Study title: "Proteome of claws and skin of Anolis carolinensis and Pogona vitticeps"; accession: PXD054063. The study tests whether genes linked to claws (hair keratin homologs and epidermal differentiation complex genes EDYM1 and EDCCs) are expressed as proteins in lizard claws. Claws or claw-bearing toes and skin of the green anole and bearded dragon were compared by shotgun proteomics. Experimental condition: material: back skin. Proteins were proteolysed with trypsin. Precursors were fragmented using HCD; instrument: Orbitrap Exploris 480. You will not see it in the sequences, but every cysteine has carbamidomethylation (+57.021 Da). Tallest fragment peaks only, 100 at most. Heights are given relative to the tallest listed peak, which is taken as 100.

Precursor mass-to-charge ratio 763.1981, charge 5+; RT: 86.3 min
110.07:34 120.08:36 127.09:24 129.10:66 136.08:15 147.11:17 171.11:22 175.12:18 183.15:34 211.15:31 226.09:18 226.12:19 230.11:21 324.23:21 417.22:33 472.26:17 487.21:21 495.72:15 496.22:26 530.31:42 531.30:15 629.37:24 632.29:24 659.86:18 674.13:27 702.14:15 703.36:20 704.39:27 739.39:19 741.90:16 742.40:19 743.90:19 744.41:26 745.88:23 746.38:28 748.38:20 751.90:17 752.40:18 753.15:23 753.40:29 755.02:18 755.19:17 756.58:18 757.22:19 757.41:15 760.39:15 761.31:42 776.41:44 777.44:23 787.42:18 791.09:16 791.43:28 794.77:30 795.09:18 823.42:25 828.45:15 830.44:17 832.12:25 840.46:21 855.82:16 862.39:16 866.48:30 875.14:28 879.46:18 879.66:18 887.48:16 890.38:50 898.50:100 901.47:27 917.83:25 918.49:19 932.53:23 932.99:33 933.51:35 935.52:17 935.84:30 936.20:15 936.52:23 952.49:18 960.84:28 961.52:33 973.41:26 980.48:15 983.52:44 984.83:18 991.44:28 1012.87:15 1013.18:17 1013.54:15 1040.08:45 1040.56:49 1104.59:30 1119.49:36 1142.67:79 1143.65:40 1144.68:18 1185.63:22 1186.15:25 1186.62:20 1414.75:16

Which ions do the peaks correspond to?
y1: 175.12
y3: 417.22
y4: 530.31
y5: 629.37
y8: 932.53
y10: 1142.67
y12^2+: 704.39
y17^2+: 932.99
y18^2+: 983.52
y21^2+: 1185.63
y22^3+: 828.45
y24^3+: 898.50
b4: 472.26
b5: 632.29
b6: 761.31
b7: 890.38
b8^2+: 496.22
b9: 1119.49
y13-17^2+: 753.40
b2-17^2+: 127.09
b8-18: 973.41
b8-18^2+: 487.21
internal PLI: 324.23
Imm-H: 110.07
Imm-F: 120.08
Imm-Y: 136.08

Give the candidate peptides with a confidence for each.
IRSDCEETQPLIYKITGEGVDQHPIGVFVINQR - high, 99%

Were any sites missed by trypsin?
2 found, after R2 and K14.

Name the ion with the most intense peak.
You are looking at y24^3+ at m/z 898.50, which corresponds to the last 24 residues (PLIYKITGEGVDQHPIGVFVINQR), charge 3+.

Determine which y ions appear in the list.
y1, y3, y4, y5, y8, y10, y12, y17, y18, y21, y22 and y24.

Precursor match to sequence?
The expected m/z is 763.1945, making the error +4.7 ppm.